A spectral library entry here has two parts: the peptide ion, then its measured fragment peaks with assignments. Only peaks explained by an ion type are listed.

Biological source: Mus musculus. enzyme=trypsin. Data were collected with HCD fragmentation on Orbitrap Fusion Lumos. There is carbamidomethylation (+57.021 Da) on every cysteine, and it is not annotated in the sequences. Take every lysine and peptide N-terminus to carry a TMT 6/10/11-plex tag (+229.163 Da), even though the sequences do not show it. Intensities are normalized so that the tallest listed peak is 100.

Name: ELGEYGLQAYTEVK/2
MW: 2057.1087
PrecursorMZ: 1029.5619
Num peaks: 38
136.076 24 imm(Y)
230.170 100 cleaved tag
299.171 6 internal GLQ
331.218 34 a1
359.213 77 b1
376.276 88 y1
444.302 13 a2
472.297 29 b2
475.344 42 y2
529.318 31 b3
586.376 6 y3-H2O
604.386 21 y3
630.366 33 a4
658.361 78 b4
705.434 38 y4
793.428 14 a5
821.424 32 b5
868.497 27 y5
878.445 57 b6
939.534 35 y6
963.533 15 a7
964.536 15 a7 isotope
991.529 39 b7
1021.055 17 precursor-NH3^2
1050.573 8 y7-NH3
1051.569 8 y7-NH3 isotope
1067.592 17 y7
1068.596 18 y7 isotope
1091.594 7 a8
1119.587 40 b8
1180.676 7 y8
1181.679 9 y8 isotope
1190.624 23 b9
1191.627 29 b9 isotope
1237.697 14 y9
1353.688 7 b10
1400.762 7 y10
1583.778 7 b12
Confidence in the match: confident

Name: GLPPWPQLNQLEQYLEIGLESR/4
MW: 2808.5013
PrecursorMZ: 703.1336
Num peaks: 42
136.076 20 imm(Y)
158.092 3 y1-NH3
159.092 4 imm(W)
175.119 5 y1
198.124 3 internal PQ-CO
215.139 4 internal LE-CO
226.119 19 internal PQ
230.170 3 cleaved tag
243.109 4 internal NQ
243.134 6 internal LE
245.124 3 y2-NH3
262.151 17 y2
284.139 3 internal PW
287.192 8 b1
339.203 7 internal PQL
356.193 6 internal QLN
371.192 3 internal QLE
372.281 14 a2
381.192 7 internal PPW
391.194 6 y3
400.276 100 b2
453.246 8 internal PQLN
497.329 13 b3
504.278 8 y4
544.273 2 y5-NH3
561.300 42 y5
581.304 13 internal PQLNQ
674.383 31 y6
694.389 5 internal PQLNQL
752.466 32 a5
780.461 64 b5
785.415 5 y7-H2O
803.426 34 y7
916.510 22 y8
1005.572 5 b7
1079.573 14 y9
1118.656 4 b8
1190.610 3 y10-NH3
1207.631 7 y10
1336.675 8 y11
1449.759 3 y12
1450.760 4 y12 isotope
Confidence in the match: confident

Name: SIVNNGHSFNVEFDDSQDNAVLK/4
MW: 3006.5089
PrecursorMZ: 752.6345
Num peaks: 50
120.081 10 imm(F)
216.098 4 internal SQ
230.077 4 internal DN
230.170 12 cleaved tag
244.093 3 internal QD
263.103 4 internal FD
301.114 4 internal DNA
317.202 3 b1
331.125 3 internal DSQ
376.276 47 y1
378.130 4 internal FDD
430.287 7 b2
476.265 12 b7^2
489.360 100 y2
510.775 13 b8-H2O^2
519.781 16 b8^2
529.355 7 b3
584.310 9 b9-H2O^2
588.429 42 y3
593.315 8 b9^2
641.331 6 b10-H2O^2
641.828 7 b10-NH3^2
643.398 8 b4
650.336 46 b10^2
659.466 12 y4
690.865 4 b11-H2O^2
691.361 6 b11-NH3^2
699.871 32 b11^2
755.387 4 b12-H2O^2
755.881 10 b12-NH3^2
757.441 8 b5
764.392 36 b12^2
773.508 7 y5
814.462 26 b6
829.416 3 b13-NH3^2
837.925 5 b13^2
871.508 4 y6-NH3
886.930 5 b14-NH3^2
888.536 9 y6
895.439 7 b14^2
895.941 9 b14^2 isotope
923.526 4 a7
944.443 4 b15-NH3^2
951.521 12 b7
952.953 8 b15^2
953.454 11 b15^2 isotope
987.963 4 b16-NH3^2
996.471 3 b16^2
1038.554 5 b8
1299.664 3 b10
Confidence in the match: confident

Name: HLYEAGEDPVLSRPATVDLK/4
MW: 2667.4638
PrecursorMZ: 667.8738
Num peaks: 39
136.076 32 imm(Y)
169.134 16 internal PV-CO
187.071 8 internal GE
197.129 8 internal PV
230.170 31 cleaved tag
302.098 6 internal GED
322.192 9 b3^2
339.235 7 a1
367.229 53 b1
376.276 40 y1
386.714 25 b4^2
422.232 10 b5^2
450.743 6 b6^2
452.319 6 a2
480.314 65 b2
489.360 35 y2
553.346 6 internal PVLSR
572.777 4 b8^2
573.279 5 b8^2 isotope
604.387 16 y3
608.367 16 y9^2
643.377 26 b3
664.909 52 y10^2
703.455 5 y4
714.443 29 y11^2
744.425 9 a4
762.969 100 y12^2
772.419 31 b4
804.502 5 y5
820.483 12 y13^2
843.456 11 b5
900.477 10 b6
913.515 9 y15^2
914.016 11 y15^2 isotope
949.032 4 y16^2
949.535 7 y16^2 isotope
972.593 25 y7
1029.520 6 b7
1144.547 19 b8
Confidence in the match: confident

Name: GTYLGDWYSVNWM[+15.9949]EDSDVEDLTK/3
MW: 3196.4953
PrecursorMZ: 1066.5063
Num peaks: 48
136.076 11 imm(Y)
159.092 29 imm(W)
159.113 3 internal SV-CO
169.097 3 internal SV-H2O
187.108 2 internal SV
229.118 2 internal VE
230.170 22 cleaved tag
273.135 3 internal NW-CO
277.085 3 internal M[+15.9949]E
287.192 3 b1
301.129 5 internal NW
376.276 37 y1
388.240 6 b2
392.112 2 internal M[+15.9949]ED
448.165 3 internal NWM[+15.9949]
477.323 30 y2
523.308 4 a3
551.303 15 b3
572.398 2 y3-H2O
590.407 29 y3
636.392 4 a4
664.386 17 b4
705.434 19 y4
721.406 9 b5
816.467 6 y5-H2O
834.477 31 y5
836.434 100 b6
933.544 19 y6
994.518 8 a7
1022.513 39 b7
1048.571 9 y7
1135.601 13 y8
1157.581 7 a8
1185.575 25 b8
1232.620 2 y9-H2O
1244.611 5 a9
1250.629 12 y9
1254.597 18 b9-H2O
1272.608 20 b9
1343.677 5 a10
1353.664 9 b10-H2O
1361.661 7 y10-H2O
1371.675 7 b10
1379.672 12 y10
1462.708 8 y11-CH4SO
1485.718 13 b11
1648.791 2 y12-CH4SO
1671.792 2 b12
Confidence in the match: confident

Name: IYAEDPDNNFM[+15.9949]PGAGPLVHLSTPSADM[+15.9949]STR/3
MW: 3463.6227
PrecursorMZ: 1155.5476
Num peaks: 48
120.081 6 imm(F)
155.081 3 internal PG
175.119 3 y1
223.155 4 internal HL-CO
226.119 4 internal PGA
230.170 15 cleaved tag
237.135 3 internal VH
251.150 7 internal HL
283.140 6 internal PGAG
315.259 9 a1
327.130 5 internal PDN
343.254 18 b1
441.173 5 internal PDNN
446.236 17 y4-CH4SO
493.278 5 internal PGAGPL
506.318 14 b2
510.234 6 y4
577.355 10 b3
678.402 3 a4
706.397 18 b4
803.414 4 b5-H2O
816.384 22 y8-CH4SO
821.424 100 b5
880.382 10 y8
917.432 6 y9-CH4SO
923.477 8 y19-CH4SO^2
955.476 5 y19^2
981.430 4 y9
1004.464 32 y10-CH4SO
1033.503 21 b7
1068.461 13 y10
1117.547 26 y11-CH4SO
1147.546 8 b8
1181.546 8 y11
1233.595 3 b21-H2O^2
1244.562 4 b9-NH3
1254.607 35 y12-CH4SO
1261.589 18 b9
1318.605 11 y12
1353.676 9 y13-CH4SO
1380.660 10 a10
1408.657 15 b10
1491.695 11 b11-CH4SO
1555.692 7 b11
1563.811 8 y15-CH4SO
1620.833 9 y16-CH4SO
1748.890 4 y18-CH4SO
1845.942 15 y19-CH4SO
Confidence in the match: confident